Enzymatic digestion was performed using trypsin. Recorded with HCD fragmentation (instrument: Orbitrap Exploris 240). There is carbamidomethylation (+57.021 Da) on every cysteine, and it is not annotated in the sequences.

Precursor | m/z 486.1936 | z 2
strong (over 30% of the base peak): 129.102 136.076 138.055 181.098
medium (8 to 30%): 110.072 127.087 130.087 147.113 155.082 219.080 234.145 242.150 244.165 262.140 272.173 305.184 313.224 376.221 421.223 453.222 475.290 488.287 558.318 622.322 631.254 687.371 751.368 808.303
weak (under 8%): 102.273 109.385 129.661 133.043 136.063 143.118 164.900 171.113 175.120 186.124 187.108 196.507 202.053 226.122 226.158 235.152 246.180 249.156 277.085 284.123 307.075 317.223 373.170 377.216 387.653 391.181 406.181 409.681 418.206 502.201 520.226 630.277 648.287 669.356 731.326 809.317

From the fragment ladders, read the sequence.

From precursor m/z 486.1936 and charge 2+, the neutral mass comes to 970.373 Da.

Reading from the C-terminal end, the y series starts at water plus a proton (19.018):
y1 147.113: +128.095 = K
y2 262.140: +115.027 = D
y3 391.181: +129.041 = E
y4 520.226: +129.045 = E
y5 648.287: +128.061 = Q
y6 808.303: +160.016 = C(+57.02)
Subtracting the last y ion from MH+: 163.08 = Y

Assigned peptide YCQEEDK, theoretical mass 970.370 Da.

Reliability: 0.99
Ion assignments:
y1-H2O: 129.102
y1-NH3: 130.087
immonium C(cam): 133.043
immonium Y: 136.076
y1: 147.113
y2: 262.140
y3-H2O: 373.170
y3: 391.181
y4: 520.226
y5-H2O: 630.277
y5-NH3: 631.254
y5: 648.287
y6: 808.303
Further peaks fit a co-eluting peptide: AM[Oxidation]EM[Oxidation]VAASK, 2+, precursor 485.22. Ions: b2 219.080, y2 234.145, y3 305.184, y4 376.221, y5 475.290, y6 622.322, y7 751.368